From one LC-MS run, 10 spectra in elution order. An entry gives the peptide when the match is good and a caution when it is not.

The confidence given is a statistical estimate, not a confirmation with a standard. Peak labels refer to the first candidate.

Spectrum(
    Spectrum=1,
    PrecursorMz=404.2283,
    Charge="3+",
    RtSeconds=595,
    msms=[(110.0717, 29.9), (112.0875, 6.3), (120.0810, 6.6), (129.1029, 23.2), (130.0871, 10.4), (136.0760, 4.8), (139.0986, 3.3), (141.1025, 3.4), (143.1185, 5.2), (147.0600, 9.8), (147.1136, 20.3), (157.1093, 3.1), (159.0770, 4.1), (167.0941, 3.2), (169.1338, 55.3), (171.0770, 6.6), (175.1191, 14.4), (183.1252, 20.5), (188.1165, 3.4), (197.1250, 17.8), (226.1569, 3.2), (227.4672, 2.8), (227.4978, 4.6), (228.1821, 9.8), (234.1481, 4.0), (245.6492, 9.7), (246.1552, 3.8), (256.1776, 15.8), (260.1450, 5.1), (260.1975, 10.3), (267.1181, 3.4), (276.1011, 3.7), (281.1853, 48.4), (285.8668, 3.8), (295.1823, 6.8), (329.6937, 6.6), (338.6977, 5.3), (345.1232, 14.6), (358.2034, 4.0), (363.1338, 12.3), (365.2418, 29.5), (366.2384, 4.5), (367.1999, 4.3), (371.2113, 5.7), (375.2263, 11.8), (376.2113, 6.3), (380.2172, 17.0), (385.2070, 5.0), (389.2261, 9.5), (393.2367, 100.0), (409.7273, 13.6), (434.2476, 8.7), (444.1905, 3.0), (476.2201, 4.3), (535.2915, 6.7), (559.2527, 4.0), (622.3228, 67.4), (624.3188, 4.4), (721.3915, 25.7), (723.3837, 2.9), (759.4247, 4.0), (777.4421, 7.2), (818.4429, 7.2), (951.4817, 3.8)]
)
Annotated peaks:
  147.1136 y1
  434.2476 y3
  535.2915 y4
  622.3228 y5
  721.3915 y6
  818.4429 y7
  409.7273 y7^2+
  256.1776 b2
  393.2367 b3
  197.1250 b3^2+
  245.6492 b4^2+
  295.1823 b5^2+
  338.6977 b6^2+
  777.4421 b7
  389.2261 b7^2+
  129.1029 y1-H2O
  130.0871 y1-NH3
  120.0810 b2-NH3^2+
  375.2263 b3-H2O
  376.2113 b3-NH3
  188.1165 b3-H2O^2+
  329.6937 b6-H2O^2+
  759.4247 b7-H2O
  380.2172 b7-H2O^2+
  228.1821 a2
  365.2418 a3
  385.2070 int. PVST
  476.2201 int. VSTM[Carbamidomethyl]
  110.0717 imm H
  112.0875 imm R-NH3
Peptide matches:
1) RVHPVSTM[Carbamidomethyl]VK | favoured

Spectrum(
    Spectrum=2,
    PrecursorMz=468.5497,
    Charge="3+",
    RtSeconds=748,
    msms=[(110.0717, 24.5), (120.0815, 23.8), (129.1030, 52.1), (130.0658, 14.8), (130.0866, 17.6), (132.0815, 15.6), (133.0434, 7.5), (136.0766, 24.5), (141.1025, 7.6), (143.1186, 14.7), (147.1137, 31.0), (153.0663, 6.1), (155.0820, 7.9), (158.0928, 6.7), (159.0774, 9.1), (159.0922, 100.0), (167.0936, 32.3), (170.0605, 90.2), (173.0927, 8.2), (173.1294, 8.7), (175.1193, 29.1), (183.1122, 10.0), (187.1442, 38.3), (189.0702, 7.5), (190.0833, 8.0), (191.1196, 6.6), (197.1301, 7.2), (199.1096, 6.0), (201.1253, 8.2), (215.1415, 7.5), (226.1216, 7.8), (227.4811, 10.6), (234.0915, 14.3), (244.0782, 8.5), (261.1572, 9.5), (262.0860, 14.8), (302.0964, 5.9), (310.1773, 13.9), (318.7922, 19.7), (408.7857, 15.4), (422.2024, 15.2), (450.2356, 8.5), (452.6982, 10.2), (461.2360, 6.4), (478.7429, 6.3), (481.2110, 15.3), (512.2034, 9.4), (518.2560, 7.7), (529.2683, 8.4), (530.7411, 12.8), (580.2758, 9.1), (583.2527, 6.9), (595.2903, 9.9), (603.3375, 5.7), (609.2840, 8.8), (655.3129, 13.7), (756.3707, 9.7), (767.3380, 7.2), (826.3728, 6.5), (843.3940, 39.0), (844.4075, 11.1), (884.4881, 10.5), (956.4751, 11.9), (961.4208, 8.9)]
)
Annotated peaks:
  147.1137 y1
  261.1572 y2
  461.2360 y4
  655.3129 y5
  756.3707 y6
  843.3940 y7
  422.2024 y7^2+
  956.4751 y8
  478.7429 y8^2+
  529.2683 y9^2+
  609.2840 y10^2+
  129.1030 y1-H2O
  130.0866 y1-NH3
  826.3728 y7-NH3
  110.0717 imm H
  133.0434 imm C(cam)
  159.0922 imm W
Peptide matches:
1) WC[Carbamidomethyl]TISTH[Carbamidomethyl]EANK | uncertain
2) WC[Carbamidomethyl]TISTHE[Carbamidomethyl]ANK | outside chance

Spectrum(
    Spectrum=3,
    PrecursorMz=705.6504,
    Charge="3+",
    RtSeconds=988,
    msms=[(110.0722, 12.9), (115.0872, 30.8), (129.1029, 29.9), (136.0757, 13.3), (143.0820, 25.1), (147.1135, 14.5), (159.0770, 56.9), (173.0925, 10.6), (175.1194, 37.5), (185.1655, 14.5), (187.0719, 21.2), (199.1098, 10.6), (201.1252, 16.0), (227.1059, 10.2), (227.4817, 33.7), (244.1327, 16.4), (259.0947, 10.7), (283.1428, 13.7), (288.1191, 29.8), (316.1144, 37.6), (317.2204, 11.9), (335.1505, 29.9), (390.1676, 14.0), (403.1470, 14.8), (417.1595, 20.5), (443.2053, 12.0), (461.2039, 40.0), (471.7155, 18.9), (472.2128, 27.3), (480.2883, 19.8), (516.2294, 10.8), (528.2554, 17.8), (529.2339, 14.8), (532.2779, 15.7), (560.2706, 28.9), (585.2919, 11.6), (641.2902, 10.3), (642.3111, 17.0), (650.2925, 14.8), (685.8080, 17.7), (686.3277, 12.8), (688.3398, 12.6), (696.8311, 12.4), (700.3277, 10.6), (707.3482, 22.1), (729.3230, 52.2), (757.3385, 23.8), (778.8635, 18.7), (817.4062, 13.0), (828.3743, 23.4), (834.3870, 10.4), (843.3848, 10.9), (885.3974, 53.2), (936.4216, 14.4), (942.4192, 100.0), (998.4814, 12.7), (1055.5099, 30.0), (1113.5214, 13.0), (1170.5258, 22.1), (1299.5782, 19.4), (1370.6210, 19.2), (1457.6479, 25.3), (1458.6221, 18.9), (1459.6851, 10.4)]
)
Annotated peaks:
  175.1194 y1
  335.1505 y2
  472.2128 y3
  585.2919 y4
  757.3385 y5
  828.3743 y6
  885.3974 y7
  443.2053 y7^2+
  942.4192 y8
  471.7155 y8^2+
  1055.5099 y9
  528.2554 y9^2+
  1170.5258 y10
  1299.5782 y11
  650.2925 y11^2+
  1370.6210 y12
  685.8080 y12^2+
  1457.6479 y13
  729.3230 y13^2+
  778.8635 y14^2+
  843.3848 y15^2+
  936.4216 y17^2+
  143.0820 b2
  244.1327 b3
  641.2902 y11-H2O^2+
  834.3870 y15-H2O^2+
  283.1428 b4-H2O
  115.0872 a2
  159.0770 int. TG
  173.0925 int. AT
  187.0719 int. GE
  259.0947 int. EE
  288.1191 int. TGE
  316.1144 int. GEE
  403.1470 int. SAED
  417.1595 int. TGEE
  110.0722 imm H
Peptide matches:
1) AATGEEVSAEDLGGAD[Carbamidomethyl]LHC[Carbamidomethyl]R | uncertain
2) AATGEEVSAEDLGGADLH[Carbamidomethyl]C[Carbamidomethyl]R | outside chance

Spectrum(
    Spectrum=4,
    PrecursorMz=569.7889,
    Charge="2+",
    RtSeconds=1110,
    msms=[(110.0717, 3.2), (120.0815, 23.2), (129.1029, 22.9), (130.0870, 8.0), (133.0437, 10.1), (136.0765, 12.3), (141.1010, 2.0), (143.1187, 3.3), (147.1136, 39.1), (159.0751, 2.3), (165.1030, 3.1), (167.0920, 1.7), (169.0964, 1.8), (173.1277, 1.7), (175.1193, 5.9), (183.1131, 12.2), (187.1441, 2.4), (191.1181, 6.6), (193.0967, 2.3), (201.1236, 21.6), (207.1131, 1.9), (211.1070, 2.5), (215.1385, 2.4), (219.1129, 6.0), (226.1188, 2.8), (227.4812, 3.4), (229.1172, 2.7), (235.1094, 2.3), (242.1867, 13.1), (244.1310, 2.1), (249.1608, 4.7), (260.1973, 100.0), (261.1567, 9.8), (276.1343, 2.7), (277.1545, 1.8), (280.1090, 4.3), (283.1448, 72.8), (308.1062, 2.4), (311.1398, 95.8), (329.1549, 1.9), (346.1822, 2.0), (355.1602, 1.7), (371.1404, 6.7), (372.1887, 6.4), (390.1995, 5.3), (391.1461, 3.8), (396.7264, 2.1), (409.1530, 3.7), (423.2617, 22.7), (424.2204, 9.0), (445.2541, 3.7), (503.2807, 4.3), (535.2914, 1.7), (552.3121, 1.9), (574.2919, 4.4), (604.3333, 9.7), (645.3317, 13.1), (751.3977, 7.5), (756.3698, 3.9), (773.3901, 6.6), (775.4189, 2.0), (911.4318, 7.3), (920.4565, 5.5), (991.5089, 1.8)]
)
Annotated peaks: nothing assigned
Peptide matches: not identified

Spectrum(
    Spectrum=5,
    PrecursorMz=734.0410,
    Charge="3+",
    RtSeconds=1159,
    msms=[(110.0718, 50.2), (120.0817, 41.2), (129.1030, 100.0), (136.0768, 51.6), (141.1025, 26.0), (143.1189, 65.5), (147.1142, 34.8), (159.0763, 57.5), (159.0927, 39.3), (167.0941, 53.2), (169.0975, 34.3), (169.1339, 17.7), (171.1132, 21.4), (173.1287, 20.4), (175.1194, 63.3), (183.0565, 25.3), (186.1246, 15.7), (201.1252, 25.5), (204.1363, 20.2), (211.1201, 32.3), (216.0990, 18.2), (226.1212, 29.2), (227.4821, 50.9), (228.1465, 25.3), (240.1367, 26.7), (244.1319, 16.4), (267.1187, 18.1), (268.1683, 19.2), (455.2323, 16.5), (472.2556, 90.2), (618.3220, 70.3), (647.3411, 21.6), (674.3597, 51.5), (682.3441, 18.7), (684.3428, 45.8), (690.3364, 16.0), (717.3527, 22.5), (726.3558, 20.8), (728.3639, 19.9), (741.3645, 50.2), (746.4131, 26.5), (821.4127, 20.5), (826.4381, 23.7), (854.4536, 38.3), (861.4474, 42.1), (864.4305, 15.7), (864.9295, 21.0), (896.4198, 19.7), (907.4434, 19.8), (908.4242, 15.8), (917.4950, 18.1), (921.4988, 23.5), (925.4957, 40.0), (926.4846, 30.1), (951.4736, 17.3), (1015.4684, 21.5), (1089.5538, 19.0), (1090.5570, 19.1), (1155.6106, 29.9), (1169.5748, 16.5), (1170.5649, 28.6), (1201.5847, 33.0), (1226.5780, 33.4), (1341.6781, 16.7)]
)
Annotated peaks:
  175.1194 y1
  618.3220 y6
  746.4131 y7
  861.4474 y8
  1089.5538 y10
  864.9295 y16^2+
  228.1465 b2
  684.3428 b6
  741.3645 b7
  854.4536 b8
  925.4957 b9
  1226.5780 b11
  211.1201 b2-NH3
  455.2323 b4-NH3
  728.3639 parent-NH3^3+
  120.0817 imm F
  1090.5570 y10 isotope
Peptide matches:
1) ARPFPDGLAE[Carbamidomethyl]DIDKGEVSAR | favoured
2) ARPFPDGLAED[Carbamidomethyl]IDKGEVSAR | outside chance

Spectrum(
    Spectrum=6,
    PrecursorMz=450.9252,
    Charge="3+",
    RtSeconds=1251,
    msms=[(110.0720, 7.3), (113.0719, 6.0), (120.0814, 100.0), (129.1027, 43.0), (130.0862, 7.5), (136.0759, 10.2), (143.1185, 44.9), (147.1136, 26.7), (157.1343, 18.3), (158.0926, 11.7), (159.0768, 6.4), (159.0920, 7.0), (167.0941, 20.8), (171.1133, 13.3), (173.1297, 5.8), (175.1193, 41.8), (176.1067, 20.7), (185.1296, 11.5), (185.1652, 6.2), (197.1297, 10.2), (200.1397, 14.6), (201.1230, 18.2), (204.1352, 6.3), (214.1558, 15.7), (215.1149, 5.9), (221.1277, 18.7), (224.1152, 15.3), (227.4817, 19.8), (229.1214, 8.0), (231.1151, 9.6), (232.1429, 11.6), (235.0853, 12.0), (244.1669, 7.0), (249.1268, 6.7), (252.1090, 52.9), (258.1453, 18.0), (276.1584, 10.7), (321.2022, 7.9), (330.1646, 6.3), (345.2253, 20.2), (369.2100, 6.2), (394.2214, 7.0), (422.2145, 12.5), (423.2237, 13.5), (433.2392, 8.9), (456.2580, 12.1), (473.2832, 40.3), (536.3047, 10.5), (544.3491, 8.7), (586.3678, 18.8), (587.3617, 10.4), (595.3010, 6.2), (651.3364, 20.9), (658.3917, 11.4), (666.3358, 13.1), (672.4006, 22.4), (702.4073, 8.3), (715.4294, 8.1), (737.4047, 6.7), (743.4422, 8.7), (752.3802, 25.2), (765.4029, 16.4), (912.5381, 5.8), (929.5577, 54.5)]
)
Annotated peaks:
  175.1193 y1
  232.1429 y2
  345.2253 y3
  473.2832 y4
  586.3678 y5
  929.5577 y8
  171.1133 b2
  422.2145 b4
  666.3358 b6
  765.4029 b7
  158.0926 y1-NH3
  215.1149 y2-NH3
  456.2580 y4-NH3
  912.5381 y8-NH3
  143.1185 a2
  200.1397 a3
  394.2214 a4
  737.4047 a7
  224.1152 int. GH[Carbamidomethyl]-CO
  252.1090 int. GH[Carbamidomethyl]
  110.0720 imm H
  120.0814 imm F
Peptide matches:
1) AVGH[Carbamidomethyl]PFVIQLGR | uncertain
2) [Carbamidomethyl]-AVGHPFVIQLGR | outside chance

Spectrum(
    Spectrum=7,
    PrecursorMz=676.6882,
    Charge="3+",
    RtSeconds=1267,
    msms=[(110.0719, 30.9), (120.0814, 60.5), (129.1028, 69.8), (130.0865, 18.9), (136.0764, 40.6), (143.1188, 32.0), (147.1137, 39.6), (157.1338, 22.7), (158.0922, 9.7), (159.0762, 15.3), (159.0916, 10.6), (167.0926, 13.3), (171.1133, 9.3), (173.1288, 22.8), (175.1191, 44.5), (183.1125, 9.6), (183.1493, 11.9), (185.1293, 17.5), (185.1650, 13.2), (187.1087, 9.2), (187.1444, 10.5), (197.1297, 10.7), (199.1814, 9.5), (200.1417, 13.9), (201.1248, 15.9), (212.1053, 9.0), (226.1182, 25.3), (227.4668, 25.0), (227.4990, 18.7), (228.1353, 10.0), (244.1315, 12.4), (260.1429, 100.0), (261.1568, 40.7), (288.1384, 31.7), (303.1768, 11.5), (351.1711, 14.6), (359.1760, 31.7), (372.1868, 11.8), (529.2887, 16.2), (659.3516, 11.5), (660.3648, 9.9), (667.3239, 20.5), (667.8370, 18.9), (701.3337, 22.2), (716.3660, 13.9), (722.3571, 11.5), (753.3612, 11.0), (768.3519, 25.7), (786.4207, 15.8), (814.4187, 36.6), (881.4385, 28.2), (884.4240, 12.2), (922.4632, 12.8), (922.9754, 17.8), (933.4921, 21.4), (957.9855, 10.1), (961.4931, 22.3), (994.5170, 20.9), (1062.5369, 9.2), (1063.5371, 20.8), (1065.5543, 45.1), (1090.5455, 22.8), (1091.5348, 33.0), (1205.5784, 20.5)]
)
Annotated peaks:
  175.1191 y1
  303.1768 y3
  716.3660 y7
  722.3571 y13^2+
  922.4632 y17^2+
  957.9855 y18^2+
  185.1293 b2
  158.0922 y1-NH3
  157.1338 a2
  110.0719 imm H
  136.0764 imm Y
Peptide matches:
1) LASTLVHLGEYQAAVD[Carbamidomethyl]GAR | outside chance
2) LASTLVH[Carbamidomethyl]LGEYQAAVDGAR | outside chance

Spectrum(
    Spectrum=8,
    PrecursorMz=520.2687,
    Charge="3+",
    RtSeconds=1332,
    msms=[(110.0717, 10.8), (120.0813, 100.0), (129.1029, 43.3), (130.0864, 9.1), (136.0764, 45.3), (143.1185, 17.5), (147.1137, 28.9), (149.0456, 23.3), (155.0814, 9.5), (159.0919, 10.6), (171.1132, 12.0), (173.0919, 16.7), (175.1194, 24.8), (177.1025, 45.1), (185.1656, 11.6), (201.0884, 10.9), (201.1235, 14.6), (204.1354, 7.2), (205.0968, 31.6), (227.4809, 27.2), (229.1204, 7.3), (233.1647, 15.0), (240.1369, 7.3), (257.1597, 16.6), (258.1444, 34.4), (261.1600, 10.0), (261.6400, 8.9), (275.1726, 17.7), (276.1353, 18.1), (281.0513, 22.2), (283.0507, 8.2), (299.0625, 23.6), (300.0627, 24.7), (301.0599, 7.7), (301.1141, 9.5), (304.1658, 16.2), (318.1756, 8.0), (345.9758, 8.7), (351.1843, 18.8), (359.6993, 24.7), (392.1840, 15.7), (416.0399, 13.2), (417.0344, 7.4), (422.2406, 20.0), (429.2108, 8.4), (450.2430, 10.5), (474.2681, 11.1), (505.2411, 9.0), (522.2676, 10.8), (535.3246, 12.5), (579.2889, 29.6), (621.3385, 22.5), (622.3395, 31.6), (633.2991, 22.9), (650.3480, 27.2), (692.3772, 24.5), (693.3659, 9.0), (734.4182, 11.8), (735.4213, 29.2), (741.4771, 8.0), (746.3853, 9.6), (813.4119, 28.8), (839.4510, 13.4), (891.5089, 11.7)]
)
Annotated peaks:
  147.1137 y1
  275.1726 y2
  422.2406 y3
  535.3246 y4
  650.3480 y5
  813.4119 y6
  205.0968 b2
  505.2411 b4
  633.2991 b5
  746.3853 b6
  129.1029 y1-H2O
  130.0864 y1-NH3
  257.1597 y2-H2O
  258.1444 y2-NH3
  177.1025 a2
  392.1840 int. IYD
  429.2108 int. KD[Carbamidomethyl]Q
  120.0813 imm F
  136.0764 imm Y
Peptide matches:
1) GFKD[Carbamidomethyl]QIYDIFQK | uncertain
2) [Carbamidomethyl]-GFKDQIYDIFQK | outside chance

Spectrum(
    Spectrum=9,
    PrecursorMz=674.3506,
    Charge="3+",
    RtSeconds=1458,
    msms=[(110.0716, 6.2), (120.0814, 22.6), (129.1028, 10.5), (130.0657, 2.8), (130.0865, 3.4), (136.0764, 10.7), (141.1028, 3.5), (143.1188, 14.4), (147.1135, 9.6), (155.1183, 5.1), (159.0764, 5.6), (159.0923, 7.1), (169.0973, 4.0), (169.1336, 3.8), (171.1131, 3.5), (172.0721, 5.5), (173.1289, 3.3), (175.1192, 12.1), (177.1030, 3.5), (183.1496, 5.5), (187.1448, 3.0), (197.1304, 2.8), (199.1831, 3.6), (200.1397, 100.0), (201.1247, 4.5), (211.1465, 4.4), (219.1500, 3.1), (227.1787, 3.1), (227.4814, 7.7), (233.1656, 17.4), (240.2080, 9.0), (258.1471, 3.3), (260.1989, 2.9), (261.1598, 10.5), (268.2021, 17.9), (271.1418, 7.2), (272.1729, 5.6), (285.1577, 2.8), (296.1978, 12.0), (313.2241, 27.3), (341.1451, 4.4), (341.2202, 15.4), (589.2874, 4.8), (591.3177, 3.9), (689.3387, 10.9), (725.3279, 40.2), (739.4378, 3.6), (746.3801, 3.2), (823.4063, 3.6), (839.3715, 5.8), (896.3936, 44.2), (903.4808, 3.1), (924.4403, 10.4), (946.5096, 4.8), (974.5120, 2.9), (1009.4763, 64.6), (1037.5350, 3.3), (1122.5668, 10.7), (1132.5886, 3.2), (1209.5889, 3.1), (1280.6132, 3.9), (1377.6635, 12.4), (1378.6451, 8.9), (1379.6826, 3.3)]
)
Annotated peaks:
  175.1192 y1
  823.4063 y6
  924.4403 y7
  1037.5350 y8
  1209.5889 y9
  1280.6132 y10
  1377.6635 y11
  689.3387 y11^2+
  261.1598 b2
  233.1656 a2
  120.0814 imm F
Peptide matches:
1) LFVGNLPAD[Carbamidomethyl]ITEDEFKR | favoured

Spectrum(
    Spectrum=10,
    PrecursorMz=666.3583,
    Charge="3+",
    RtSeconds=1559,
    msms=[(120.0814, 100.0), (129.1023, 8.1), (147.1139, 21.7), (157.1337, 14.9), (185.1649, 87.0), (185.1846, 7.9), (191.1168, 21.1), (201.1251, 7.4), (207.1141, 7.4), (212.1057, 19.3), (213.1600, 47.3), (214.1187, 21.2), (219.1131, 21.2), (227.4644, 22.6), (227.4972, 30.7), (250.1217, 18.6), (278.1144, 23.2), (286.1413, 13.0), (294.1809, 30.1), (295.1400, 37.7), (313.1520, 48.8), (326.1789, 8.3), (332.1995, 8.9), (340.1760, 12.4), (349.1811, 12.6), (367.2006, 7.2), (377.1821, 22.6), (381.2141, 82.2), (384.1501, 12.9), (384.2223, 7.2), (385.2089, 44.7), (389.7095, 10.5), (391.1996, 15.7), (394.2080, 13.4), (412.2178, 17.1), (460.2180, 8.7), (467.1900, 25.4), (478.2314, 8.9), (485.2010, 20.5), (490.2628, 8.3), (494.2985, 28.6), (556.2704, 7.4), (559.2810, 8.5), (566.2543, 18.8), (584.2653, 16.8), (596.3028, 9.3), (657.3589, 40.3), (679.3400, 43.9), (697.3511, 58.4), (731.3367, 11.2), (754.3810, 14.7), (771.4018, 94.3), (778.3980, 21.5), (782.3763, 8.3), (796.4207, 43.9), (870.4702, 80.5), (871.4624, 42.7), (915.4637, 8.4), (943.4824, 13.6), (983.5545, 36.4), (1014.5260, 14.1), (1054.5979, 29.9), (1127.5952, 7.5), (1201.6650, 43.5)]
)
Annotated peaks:
  147.1139 y1
  294.1809 y2
  381.2141 y3
  494.2985 y4
  657.3589 y5
  771.4018 y6
  870.4702 y7
  983.5545 y8
  1054.5979 y9
  1201.6650 y10
  213.1600 b2
  385.2089 b3
  596.3028 b5
  697.3511 b6
  796.4207 b7
  943.4824 b8
  1014.5260 b9
  1127.5952 b10
  129.1023 y1-H2O
  754.3810 y6-NH3
  367.2006 b3-H2O
  679.3400 b6-H2O
  778.3980 b7-H2O
  185.1649 a2
  191.1168 int. FA-CO
  201.1251 int. TV
  214.1187 int. VN
  219.1131 int. FA
  278.1144 int. NY
  286.1413 int. LD[Carbamidomethyl]
  295.1400 int. PNT-H2O
  313.1520 int. PNT
  332.1995 int. FAL
  377.1821 int. VNY
  384.1501 int. D[Carbamidomethyl]PN
  391.1996 int. NYI
  412.2178 int. PNTV
  478.2314 int. NYIS
  485.2010 int. D[Carbamidomethyl]PNT
  490.2628 int. LVNY
  120.0814 imm F
Peptide matches:
1) VLD[Carbamidomethyl]PNTVFALVNYISFK | probable
PTMs: carbamidomethylation on D3
Monoisotopic mass: 1996.0670 Da
Error: -6.9 ppm
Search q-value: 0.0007
Residues whose order the peaks leave open: V1-L2, P4-N5

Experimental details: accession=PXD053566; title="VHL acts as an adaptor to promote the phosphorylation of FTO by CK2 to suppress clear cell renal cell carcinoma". Sampled organism(s): Homo sapiens. Digestion: trypsin. Instrument: Q Exactive HF; fragmentation: HCD.